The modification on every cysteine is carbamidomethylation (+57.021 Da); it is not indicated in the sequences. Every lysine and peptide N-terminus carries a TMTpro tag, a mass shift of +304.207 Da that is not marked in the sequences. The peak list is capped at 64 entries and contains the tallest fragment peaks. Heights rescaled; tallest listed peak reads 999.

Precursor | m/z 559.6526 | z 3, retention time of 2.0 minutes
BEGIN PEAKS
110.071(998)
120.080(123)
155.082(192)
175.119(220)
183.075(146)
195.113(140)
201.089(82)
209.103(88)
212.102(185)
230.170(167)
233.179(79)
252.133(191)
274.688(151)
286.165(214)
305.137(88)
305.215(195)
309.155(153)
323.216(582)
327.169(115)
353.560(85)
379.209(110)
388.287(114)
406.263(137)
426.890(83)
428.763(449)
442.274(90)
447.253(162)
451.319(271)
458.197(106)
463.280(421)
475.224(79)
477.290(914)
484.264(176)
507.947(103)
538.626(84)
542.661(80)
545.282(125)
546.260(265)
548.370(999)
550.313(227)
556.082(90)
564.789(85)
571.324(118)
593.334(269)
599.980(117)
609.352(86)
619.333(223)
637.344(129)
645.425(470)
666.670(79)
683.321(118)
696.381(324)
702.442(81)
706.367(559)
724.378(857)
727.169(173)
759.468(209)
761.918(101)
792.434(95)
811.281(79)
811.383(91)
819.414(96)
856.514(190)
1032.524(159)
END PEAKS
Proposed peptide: TGSSSPPGGPPK 0.99
Mods: only the fixed ones
Elemental formula: C61[13C]14H123N15[15N]4O23
Theoretical neutral mass: 1675.9390 Da
Error: -1.8 ppm
Explained intensity: 61%
Bond coverage: 11 of 11
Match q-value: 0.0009
From protein: Paxillin (PXN, P49023)
Position in protein: 318-329
Organism: Homo sapiens
Measured neutral mass: 1675.936 Da
Order not shown by the fragments: none
Peak identities:
155.082 → int PG
195.113 → int PP
212.102 → int PGG
252.133 → int PPG
274.688 → y2 2+
305.215 → tag ion
309.155 → int PPGG
323.216 → y3 2+
406.263 → b1
428.763 → y6 2+
451.319 → y1
463.280 → b2
477.290 → y7 2+
548.370 → y2
550.313 → b3
609.352 → a4
619.333 → b4-H2O
637.344 → b4
645.425 → y3
696.381 → a5
702.442 → y4
706.367 → b5-H2O
724.378 → b5
759.468 → y5
856.514 → y6
1032.524 → b9

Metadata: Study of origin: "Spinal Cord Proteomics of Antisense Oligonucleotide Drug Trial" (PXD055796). The sample was obtained from Homo sapiens. Sample conditions: run type: fraction series; material: spinal cord tissue; extract: high-pH reversed-phase peptide fraction; fraction: 86. Proteolysis: trypsin. The instrument was Orbitrap Astral, and the fragmentation method was HCD.